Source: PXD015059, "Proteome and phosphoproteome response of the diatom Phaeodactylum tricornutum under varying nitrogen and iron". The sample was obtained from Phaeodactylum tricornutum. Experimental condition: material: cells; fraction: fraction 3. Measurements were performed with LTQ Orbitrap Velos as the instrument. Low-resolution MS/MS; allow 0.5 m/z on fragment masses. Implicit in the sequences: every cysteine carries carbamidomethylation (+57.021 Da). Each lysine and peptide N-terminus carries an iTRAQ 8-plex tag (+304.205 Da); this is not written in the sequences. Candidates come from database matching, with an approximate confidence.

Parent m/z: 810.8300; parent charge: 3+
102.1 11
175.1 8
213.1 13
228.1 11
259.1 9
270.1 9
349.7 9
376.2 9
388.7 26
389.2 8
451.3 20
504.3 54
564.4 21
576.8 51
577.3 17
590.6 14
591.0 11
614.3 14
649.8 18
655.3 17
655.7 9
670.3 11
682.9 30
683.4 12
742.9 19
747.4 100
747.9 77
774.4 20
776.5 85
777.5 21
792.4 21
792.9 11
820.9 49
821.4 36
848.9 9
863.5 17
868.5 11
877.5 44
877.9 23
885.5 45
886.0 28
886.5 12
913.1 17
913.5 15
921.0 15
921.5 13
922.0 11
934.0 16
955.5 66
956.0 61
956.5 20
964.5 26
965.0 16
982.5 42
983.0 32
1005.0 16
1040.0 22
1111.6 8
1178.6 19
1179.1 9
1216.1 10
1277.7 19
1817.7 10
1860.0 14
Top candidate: VVS[+79.9663]LPWLVRKLK 0.98
Error: -15.4 ppm
Share of listed intensity explained: 21%
Bond coverage: 7 of 11
Measured neutral mass: 2429.468 Da
Peak labels:
102.1 11 none
175.1 8 none
213.1 13 none
228.1 11 none
259.1 9 none
270.1 9 none
349.7 9 none
376.2 9 a1
388.7 26 none
389.2 8 none
451.3 20 y1
504.3 54 none
564.4 21 y2
576.8 51 y4^2+
577.3 17 none
590.6 14 none
591.0 11 none
614.3 14 none
649.8 18 none
655.3 17 none
655.7 9 none
670.3 11 b3
682.9 30 y6^2+
683.4 12 none
742.9 19 none
747.4 100 none
747.9 77 none
774.4 20 none
776.5 85 y7^2+
777.5 21 none
792.4 21 none
792.9 11 none
820.9 49 none
821.4 36 none
848.9 9 none
863.5 17 none
868.5 11 none
877.5 44 none
877.9 23 none
885.5 45 b10-98^2+
886.0 28 none
886.5 12 none
913.1 17 none
913.5 15 none
921.0 15 none
921.5 13 none
922.0 11 none
934.0 16 b10^2+
955.5 66 none
956.0 61 none
956.5 20 none
964.5 26 y10^2+
965.0 16 none
982.5 42 none
983.0 32 none
1005.0 16 none
1040.0 22 none
1111.6 8 none
1178.6 19 none
1179.1 9 none
1216.1 10 none
1277.7 19 none
1817.7 10 none
1860.0 14 none